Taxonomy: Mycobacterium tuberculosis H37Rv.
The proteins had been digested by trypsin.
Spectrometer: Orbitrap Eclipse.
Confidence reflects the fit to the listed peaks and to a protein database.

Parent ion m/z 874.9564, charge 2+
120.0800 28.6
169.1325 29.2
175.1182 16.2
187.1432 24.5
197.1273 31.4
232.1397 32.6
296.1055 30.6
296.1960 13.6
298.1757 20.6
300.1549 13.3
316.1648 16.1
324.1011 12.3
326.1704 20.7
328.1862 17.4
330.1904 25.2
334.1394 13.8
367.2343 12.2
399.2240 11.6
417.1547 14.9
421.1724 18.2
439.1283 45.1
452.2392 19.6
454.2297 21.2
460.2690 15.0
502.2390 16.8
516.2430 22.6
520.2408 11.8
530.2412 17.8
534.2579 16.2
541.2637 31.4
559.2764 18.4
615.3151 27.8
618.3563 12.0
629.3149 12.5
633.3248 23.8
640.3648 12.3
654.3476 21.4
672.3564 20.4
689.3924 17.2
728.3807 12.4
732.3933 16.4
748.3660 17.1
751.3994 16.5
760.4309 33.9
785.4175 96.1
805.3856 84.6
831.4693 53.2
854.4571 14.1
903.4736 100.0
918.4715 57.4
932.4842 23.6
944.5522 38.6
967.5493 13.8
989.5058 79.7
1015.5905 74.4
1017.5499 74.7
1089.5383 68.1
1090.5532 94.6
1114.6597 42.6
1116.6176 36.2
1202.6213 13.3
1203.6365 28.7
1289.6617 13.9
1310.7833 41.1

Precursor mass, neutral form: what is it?
Taking the proton mass 1.00728 off the m/z and then multiplying by 2 gives 1747.898 Da.

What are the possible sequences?
C(cam)YDPVVALAAAAAVTTR (prob. 99%)

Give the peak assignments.
  1015.5905 y11
  831.4693 y9
  439.1283 b3
  1114.6597 y12
  1310.7833 y14
  944.5522 y10
  760.4309 y8
  296.1055 a2
  689.3924 y7
  175.1182 y1
  296.1960 internal PVV
  324.1011 b2
  367.2343 internal PVVA
  618.3563 y6
Likely interfering peptide: VSFADLVVLGGC(cam)AAIEK (2+), giving b5 520.2408, b6 633.3248, b7 732.3933, y7 748.3660, y8 805.3856, y9 918.4715, b13 1289.6617